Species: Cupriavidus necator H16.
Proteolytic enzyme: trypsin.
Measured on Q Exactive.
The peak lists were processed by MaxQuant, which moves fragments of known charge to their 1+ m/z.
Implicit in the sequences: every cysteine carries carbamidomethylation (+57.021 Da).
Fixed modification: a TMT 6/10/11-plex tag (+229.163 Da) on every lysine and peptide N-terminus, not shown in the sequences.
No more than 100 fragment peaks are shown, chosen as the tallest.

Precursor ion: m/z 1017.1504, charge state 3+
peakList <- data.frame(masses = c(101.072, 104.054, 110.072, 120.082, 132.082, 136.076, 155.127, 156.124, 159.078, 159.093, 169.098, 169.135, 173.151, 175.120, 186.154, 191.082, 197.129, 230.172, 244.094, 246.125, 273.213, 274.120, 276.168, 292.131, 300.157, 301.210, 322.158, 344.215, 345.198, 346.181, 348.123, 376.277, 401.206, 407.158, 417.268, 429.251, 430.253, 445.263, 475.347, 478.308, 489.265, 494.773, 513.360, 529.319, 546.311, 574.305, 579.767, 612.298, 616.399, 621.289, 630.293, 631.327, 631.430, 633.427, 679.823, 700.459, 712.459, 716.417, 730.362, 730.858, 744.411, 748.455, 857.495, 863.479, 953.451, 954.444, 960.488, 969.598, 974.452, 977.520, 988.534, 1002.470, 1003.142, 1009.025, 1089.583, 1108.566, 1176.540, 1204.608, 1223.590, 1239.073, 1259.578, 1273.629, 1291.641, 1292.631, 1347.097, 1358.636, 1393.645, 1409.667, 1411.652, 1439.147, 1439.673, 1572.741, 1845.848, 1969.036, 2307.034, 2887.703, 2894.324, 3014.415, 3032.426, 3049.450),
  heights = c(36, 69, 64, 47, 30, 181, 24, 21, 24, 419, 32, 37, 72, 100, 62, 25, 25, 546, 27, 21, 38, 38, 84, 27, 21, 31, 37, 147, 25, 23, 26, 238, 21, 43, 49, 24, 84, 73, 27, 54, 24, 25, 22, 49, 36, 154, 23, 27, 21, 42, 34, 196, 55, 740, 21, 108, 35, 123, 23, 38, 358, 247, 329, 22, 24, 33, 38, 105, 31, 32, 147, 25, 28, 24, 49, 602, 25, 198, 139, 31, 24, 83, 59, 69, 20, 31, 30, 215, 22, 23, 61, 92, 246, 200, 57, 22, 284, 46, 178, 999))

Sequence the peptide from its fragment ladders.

The precursor's neutral mass is 3048.429 Da, given m/z 1017.1504 and charge 3+.

We read the y series from the C-terminus, starting from water plus a proton (19.018):
y1 376.277: +357.259 = K(+229.16)
y3 633.427: +257.150 = a mass that would fit R + T
y4 748.455: +115.028 = D
y5 863.479: +115.024 = D
y6 977.520: +114.041 = N
y7 1108.566: +131.046 = M
y8 1223.590: +115.024 = D
y9 1409.667: +186.077 = W
y10 1572.741: +163.074 = Y
y12 1845.848: +273.107 = a mass that would fit C(+57.02) + L/I, or S + W
Spacing between the final y ion and MH+: 1203.59 = a gap of unknown composition

b ladder (N-terminus first), start = proton (1.007):
b1 344.215: +343.208 = N with the terminal +229.16
b2 445.263: +101.048 = T
b3 574.305: +129.042 = E
b4 631.327: +57.022 = G
b5 744.411: +113.084 = L/I
b6 857.495: +113.084 = L/I
b7 988.534: +131.039 = M
b8 1089.583: +101.049 = T
b9 1204.608: +115.025 = D
b10 1291.641: +87.033 = S

Across the two ladders, b 1291.641 to the complement of y 1572.741: 186.06 = W

Result: NTEGLLMTDSWYWDMNDD(257.150 Da)K, incomplete where a mass is shown. I and L are not distinguished.

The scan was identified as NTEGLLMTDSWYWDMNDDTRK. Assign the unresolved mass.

- TR: calculated 257.149, observed 257.150
The peptide's calculated mass is 3048.436 Da.

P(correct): 0.99
Annotation: imm(M) 104.054 | imm(Y) 136.076 | imm(W) 159.093 | tag ion 230.172 | internal-SW-28 246.125 | internal-SW 274.120 | internal-EGL 300.157 | b1 344.215 | internal-LMT 346.181 | internal-MTD 348.123 | y1 376.277 | internal-TEGL 401.206 | a2 417.268 | b2 445.263 | y6(2+) 489.265 | a3 546.311 | b3 574.305 | y8(2+) 612.298 | y3-17 616.399 | b4 631.327 | y3 633.427 | a5 716.417 | b5 744.411 | y4 748.455 | b6 857.495 | y5 863.479 | y6-17 960.488 | y6 977.520 | b7 988.534 | b8 1089.583 | y7 1108.566 | b9 1204.608 | y8 1223.590 | b10-18 1273.629 | b10 1291.641 | y9 1409.667 | y10 1572.741 | y12 1845.848 | precursor 3049.450